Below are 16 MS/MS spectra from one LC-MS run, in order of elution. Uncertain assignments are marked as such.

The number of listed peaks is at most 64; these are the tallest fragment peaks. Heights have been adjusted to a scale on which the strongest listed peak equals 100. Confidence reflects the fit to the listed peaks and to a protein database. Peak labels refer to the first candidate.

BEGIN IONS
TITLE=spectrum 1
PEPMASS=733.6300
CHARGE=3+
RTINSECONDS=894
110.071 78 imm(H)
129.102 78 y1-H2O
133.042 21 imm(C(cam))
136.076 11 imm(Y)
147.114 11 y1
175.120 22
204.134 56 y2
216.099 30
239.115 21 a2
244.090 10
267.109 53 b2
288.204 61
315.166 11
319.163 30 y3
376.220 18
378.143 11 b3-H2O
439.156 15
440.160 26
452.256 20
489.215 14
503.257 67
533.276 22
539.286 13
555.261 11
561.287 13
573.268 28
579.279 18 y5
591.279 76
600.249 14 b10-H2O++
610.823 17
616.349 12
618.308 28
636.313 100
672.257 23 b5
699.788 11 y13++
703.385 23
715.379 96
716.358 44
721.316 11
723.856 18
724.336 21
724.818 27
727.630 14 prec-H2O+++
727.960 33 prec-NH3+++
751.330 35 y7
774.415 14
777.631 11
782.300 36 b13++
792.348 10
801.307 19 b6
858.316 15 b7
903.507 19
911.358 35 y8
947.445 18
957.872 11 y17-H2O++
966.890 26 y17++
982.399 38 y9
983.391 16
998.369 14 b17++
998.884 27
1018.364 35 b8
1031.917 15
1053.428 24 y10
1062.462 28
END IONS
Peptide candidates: {"HEEFEEGC(+57.02)KAAC(+57.02)N(+0.98)GPYDGK": 0.98}
Precursor error: +0.0 ppm | Source protein: Glyoxalase domain-containing protein 4 (Glod4, Q9CPV4)

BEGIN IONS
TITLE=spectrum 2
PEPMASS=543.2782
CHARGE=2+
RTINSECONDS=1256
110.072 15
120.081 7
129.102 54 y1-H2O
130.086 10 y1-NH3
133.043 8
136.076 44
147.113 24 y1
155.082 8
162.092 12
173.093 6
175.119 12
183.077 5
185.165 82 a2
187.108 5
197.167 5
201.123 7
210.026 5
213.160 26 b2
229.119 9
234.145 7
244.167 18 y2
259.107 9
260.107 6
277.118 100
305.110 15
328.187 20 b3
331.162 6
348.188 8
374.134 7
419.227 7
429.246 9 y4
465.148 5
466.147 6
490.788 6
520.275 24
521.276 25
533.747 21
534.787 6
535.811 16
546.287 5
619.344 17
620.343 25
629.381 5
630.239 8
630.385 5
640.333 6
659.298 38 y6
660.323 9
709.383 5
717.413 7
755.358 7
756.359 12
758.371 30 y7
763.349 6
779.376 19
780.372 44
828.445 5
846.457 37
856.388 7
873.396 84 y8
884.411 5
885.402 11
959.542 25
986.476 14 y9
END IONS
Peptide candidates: {"VLDVN(+0.98)DNAPK": 0.90}
Precursor error: +1.7 ppm

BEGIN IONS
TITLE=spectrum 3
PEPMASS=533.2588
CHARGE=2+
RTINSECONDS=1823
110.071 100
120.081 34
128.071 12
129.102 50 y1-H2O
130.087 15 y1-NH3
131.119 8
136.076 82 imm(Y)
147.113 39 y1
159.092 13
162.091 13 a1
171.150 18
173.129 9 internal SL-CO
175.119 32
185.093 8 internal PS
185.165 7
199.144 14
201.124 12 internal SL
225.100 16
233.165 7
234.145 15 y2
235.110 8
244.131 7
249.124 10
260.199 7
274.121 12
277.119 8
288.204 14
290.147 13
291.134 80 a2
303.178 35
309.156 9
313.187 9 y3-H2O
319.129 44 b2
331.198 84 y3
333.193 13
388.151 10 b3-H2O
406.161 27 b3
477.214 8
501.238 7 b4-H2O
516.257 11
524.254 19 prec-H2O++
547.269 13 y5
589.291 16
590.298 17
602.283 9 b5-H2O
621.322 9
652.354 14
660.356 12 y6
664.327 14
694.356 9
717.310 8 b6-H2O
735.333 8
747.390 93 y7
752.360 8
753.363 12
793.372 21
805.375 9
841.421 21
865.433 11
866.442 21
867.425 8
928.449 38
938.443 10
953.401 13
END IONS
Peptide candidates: {"(+26.02)-YESLTDPSK": 0.85, "other": 0.15}
Precursor error: +0.4 ppm

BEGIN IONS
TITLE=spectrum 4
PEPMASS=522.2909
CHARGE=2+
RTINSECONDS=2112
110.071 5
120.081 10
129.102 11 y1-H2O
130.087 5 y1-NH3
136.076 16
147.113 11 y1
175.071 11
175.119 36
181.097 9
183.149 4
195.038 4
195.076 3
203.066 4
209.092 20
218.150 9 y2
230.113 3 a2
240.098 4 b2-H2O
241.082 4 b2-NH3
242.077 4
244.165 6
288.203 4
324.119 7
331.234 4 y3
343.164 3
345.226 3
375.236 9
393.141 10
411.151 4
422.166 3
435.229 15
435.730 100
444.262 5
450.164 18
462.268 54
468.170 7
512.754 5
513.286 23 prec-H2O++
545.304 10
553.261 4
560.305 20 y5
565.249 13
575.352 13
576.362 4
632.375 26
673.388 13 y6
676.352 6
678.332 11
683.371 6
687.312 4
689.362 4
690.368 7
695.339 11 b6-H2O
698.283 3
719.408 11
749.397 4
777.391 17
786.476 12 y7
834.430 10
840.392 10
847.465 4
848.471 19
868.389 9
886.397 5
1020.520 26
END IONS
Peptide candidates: {"QELINDIAK": 0.99}
Precursor error: +1.3 ppm | Source protein: Ras GTPase-activating-like protein IQGAP1 (Iqgap1, Q9JKF1) | Cleavage: one end was not made by the enzyme

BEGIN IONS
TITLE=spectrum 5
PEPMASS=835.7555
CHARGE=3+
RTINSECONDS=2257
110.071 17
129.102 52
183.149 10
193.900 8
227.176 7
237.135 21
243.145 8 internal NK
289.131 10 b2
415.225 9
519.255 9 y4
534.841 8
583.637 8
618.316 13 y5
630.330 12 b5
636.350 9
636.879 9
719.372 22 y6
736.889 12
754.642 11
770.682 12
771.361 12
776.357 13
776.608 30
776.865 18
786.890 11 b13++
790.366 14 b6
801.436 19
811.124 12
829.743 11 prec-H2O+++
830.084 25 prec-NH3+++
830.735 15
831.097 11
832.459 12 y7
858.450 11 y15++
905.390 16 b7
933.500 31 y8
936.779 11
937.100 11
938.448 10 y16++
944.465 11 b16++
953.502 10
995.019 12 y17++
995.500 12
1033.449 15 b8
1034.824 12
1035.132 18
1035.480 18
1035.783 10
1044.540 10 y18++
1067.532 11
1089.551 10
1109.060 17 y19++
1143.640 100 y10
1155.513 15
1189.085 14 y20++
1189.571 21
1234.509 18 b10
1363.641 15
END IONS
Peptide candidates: {"KC(+57.02)EVLC(+57.02)N(+0.98)QSNKPITLTVEQSR": 0.95}
Precursor error: +3.3 ppm | Source protein: Transmembrane 9 superfamily member 4 (Tm9sf4, Q8BH24)

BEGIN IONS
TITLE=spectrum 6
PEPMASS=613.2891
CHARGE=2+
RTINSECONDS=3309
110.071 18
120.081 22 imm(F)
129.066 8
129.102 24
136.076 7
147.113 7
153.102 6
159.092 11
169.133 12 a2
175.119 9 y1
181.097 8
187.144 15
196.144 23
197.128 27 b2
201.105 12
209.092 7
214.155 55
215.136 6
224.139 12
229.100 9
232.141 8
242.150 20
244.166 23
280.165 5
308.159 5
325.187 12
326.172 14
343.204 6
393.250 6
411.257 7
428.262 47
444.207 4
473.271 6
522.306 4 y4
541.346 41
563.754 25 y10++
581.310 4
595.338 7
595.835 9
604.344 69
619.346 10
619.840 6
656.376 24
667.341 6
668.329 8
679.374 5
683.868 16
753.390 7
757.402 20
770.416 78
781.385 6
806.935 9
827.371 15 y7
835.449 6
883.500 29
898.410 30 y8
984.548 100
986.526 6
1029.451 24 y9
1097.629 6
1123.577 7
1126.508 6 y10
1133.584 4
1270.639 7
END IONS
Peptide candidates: {"VPMASCDFSIR": 0.99}
Precursor error: +0.4 ppm | Source protein: Lysosomal acid glucosylceramidase (Gba1, P17439)

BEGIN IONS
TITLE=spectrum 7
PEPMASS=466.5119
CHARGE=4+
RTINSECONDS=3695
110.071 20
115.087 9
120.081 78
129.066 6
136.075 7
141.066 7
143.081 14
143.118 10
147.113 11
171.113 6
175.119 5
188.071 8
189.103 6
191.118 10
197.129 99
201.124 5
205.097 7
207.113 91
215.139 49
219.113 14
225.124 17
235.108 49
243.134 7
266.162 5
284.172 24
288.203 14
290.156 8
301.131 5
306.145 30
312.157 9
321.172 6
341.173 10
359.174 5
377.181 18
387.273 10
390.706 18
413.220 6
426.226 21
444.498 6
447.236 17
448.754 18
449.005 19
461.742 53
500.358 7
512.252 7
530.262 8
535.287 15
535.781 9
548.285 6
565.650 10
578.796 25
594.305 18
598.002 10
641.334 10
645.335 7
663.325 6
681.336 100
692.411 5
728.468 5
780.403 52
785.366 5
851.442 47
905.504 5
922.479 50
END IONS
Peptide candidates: unknown

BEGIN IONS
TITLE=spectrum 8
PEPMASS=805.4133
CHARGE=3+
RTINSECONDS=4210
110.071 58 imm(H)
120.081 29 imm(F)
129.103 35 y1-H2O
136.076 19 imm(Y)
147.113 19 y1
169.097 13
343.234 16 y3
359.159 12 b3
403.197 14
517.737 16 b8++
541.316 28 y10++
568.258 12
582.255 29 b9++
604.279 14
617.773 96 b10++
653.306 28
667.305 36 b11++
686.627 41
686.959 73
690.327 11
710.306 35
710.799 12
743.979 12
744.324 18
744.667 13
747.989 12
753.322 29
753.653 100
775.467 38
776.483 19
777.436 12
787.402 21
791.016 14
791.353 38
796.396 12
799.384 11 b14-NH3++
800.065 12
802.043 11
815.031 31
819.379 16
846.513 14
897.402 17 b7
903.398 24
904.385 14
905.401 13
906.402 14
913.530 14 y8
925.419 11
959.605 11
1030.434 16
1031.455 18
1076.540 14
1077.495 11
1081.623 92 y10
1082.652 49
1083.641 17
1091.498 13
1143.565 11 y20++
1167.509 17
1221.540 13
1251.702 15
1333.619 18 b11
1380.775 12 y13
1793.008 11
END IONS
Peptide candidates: {"KDN(+0.98)DFIYHEAVPALDTLQPVK": 0.95}
Precursor error: +0.6 ppm | Source protein: Tyrosine-protein phosphatase non-receptor type 23 (Ptpn23, Q6PB44)

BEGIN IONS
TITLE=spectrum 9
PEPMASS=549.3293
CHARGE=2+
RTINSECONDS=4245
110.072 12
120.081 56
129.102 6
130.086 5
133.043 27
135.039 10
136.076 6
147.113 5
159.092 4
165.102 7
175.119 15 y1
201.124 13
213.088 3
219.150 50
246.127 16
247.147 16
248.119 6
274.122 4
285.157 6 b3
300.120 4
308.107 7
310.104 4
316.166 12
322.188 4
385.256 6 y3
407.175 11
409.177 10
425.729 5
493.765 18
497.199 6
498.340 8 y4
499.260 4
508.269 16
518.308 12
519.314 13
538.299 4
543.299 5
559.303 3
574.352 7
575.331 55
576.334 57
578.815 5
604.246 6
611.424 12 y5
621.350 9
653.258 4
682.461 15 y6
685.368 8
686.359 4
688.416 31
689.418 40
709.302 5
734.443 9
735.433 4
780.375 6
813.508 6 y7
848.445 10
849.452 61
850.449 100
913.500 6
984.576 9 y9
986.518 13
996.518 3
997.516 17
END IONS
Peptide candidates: {"IGNMALLPLR": 0.90}
Precursor error: +1.2 ppm | Source protein: Actin-related protein 2/3 complex subunit 3 (Arpc3, Q9JM76) | Cleavage: one end was not made by the enzyme

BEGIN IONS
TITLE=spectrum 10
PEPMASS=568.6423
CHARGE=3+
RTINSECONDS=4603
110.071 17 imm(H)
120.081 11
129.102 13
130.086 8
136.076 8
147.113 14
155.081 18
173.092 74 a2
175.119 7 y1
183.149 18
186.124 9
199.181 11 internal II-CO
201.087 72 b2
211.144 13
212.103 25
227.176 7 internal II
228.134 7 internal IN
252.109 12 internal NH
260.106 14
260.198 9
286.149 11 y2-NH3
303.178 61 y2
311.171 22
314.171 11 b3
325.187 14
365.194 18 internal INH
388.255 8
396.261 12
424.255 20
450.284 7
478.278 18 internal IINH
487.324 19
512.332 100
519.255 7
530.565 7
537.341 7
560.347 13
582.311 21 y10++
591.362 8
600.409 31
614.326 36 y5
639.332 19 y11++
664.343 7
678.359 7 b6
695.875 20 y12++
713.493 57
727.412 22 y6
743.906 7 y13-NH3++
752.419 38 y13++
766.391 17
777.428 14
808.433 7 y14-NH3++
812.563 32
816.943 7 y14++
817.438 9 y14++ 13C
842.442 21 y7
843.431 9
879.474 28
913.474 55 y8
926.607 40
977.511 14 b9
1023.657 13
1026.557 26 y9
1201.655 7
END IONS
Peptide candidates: {"AEIINHLADLLT(-18.01)DQR": 0.45, "AEIINHLADLLTD(-18.01)QR": 0.25, "other": 0.30}
Same sequence; the site is what is uncertain.

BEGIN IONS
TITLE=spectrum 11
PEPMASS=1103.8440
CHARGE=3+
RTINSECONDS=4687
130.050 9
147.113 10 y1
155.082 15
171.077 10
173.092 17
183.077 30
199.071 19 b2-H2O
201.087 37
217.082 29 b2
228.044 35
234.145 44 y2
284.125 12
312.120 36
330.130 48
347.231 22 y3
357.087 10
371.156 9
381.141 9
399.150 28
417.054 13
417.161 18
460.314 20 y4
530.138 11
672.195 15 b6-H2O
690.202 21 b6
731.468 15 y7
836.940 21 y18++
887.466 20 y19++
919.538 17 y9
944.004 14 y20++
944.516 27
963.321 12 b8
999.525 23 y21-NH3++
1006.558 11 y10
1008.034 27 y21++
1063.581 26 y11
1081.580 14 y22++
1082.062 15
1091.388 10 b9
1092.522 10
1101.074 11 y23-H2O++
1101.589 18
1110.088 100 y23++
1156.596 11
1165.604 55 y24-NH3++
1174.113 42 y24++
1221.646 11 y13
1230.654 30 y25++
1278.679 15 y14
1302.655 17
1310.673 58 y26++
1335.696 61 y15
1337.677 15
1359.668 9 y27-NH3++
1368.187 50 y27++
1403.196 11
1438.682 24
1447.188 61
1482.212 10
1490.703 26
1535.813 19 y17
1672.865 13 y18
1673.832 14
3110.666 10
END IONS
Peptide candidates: {"ESES(-18.01)C(+57.02)DC(+57.02)LQGFQLTHSLGGGTGSGMGTLLISK": 0.50, "ESE(-18.01)SC(+57.02)DC(+57.02)LQGFQLTHSLGGGTGSGMGTLLISK": 0.30, "other": 0.20}
Same sequence; the site is what is uncertain.

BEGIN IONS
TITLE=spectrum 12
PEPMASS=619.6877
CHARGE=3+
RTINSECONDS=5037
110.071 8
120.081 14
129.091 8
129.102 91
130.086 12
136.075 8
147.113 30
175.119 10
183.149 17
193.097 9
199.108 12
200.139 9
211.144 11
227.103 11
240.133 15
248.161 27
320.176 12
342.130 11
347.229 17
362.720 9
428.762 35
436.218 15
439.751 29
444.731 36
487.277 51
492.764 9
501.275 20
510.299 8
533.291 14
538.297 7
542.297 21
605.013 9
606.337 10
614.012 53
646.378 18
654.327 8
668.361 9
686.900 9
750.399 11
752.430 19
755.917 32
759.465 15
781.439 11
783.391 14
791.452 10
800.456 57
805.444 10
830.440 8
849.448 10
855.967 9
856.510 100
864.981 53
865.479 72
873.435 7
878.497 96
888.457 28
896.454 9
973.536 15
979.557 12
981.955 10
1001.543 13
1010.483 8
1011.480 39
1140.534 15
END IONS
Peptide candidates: none found

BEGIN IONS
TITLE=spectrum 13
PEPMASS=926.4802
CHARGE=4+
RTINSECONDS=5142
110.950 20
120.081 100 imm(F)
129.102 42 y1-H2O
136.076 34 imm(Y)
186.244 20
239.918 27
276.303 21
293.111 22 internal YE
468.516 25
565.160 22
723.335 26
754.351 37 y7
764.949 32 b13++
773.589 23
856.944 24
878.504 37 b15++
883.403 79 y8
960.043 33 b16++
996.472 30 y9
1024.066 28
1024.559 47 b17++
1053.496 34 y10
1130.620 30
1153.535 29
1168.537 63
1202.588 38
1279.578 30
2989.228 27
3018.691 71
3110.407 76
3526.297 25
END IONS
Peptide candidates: {"LN(+0.98)KPFLFDTKPLIVQYEVNFQNGIEC(+57.02)GGAYVK": 0.40, "LNKPFLFDTKPLIVQYEVNFQN(+0.98)GIEC(+57.02)GGAYVK": 0.40, "other": 0.20}
Same sequence; the site is what is uncertain.
Source protein: Calnexin (Canx, P35564)

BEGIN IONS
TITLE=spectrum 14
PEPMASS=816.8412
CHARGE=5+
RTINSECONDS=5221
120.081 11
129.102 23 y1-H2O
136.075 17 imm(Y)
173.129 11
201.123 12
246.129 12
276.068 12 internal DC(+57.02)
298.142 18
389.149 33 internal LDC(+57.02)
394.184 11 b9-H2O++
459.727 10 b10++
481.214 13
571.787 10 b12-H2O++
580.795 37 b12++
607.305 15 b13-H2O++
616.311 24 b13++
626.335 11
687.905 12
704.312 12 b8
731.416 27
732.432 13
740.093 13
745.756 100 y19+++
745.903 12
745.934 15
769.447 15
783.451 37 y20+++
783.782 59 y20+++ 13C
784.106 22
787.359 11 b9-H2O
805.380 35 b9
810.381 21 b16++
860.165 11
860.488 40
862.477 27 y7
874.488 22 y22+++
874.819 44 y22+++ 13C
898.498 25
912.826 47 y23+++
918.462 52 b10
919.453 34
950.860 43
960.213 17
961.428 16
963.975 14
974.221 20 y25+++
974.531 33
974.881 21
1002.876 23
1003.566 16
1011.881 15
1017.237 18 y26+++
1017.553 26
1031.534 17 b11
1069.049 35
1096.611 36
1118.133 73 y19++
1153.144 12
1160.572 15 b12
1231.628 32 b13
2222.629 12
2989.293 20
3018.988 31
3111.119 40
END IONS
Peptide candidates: {"KDGSASGTTLLEALDC(+57.02)ILPPTRPTDKPLR(+0.98)LPLQDVYK": 0.25, "KDGSASGTTLLEALDC(+57.02)ILPPTR(+0.98)PTDKPLRLPLQDVYK": 0.10, "other": 0.65}
Same sequence; the site is what is uncertain.

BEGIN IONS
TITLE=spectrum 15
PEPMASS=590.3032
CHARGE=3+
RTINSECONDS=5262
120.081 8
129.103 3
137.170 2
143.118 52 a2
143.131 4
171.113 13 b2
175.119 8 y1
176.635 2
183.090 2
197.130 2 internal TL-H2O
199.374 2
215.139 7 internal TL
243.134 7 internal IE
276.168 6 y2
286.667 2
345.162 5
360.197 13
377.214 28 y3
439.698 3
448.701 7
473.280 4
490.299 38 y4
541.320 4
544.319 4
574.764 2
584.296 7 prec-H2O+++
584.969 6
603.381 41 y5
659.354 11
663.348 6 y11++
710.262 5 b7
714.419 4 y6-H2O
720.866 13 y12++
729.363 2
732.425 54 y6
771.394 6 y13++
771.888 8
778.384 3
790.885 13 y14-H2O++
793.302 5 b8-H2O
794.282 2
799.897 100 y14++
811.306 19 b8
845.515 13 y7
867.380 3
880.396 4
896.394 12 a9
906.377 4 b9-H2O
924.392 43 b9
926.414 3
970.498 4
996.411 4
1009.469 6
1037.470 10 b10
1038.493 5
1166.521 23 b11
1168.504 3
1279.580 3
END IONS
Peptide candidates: {"GLGTDEDTLIEILTTR with a sodium ion in place of a proton (+21.982 Da) (unlocalised)": 0.90}
Source protein: Annexin A1 (Anxa1, P10107)

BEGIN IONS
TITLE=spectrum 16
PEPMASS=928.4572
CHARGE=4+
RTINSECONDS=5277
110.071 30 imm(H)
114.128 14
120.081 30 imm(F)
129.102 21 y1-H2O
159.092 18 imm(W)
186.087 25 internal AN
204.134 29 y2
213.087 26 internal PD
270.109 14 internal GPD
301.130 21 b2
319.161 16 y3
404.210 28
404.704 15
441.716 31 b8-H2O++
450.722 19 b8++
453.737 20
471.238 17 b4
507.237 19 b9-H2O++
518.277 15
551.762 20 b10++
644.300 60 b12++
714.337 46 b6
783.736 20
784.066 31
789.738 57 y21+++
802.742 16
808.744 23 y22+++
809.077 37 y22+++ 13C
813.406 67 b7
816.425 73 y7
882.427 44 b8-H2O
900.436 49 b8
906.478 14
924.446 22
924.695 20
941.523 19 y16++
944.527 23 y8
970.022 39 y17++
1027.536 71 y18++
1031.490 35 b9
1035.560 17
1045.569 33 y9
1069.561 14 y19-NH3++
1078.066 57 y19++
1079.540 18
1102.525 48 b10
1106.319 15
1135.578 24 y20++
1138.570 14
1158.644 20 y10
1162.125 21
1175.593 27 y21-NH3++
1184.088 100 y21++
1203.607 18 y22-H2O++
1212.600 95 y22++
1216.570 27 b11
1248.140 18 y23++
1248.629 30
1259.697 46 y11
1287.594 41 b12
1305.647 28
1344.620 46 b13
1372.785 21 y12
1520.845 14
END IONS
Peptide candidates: {"HYGIGWVSMANAGPDTN(+0.98)GSQFFITLTKPTWLDGK": 0.98}
Precursor error: +3.3 ppm | Source protein: Peptidyl-prolyl cis-trans isomerase C (Ppic, P30412)

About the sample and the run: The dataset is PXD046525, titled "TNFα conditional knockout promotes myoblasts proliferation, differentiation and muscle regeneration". The biological material was derived from Mus musculus. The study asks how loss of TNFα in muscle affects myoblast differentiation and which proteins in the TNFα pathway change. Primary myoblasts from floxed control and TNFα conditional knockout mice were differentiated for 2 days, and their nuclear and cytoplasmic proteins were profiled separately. Conditions of this sample: material: primary myoblasts; genotype: floxed control (Tnf flox); time: 2 days differentiation; extract: cytoplasmic protein fraction. Cleavage enzyme: trypsin. The mass spectrometer used was Orbitrap Exploris 480, with HCD as the fragmentation method.